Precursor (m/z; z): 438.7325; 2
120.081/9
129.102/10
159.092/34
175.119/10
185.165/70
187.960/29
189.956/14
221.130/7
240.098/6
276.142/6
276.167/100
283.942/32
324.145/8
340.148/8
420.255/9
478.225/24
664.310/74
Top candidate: VIWSDTR (very strong, 98%)
Precursor error: +0.4 ppm; Intensity explained: 71%; Backbone bonds with an ion: 4 of 6
Peak annotations: {"175.119": "y1", "276.167": "y2", "478.225": "y4", "664.310": "y5", "324.145": "y5-NH3^2+", "185.165": "a2", "159.092": "imm(W)"}

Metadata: Sample details: material: resting conidia. Digestion: trypsin. Instrument | Q Exactive.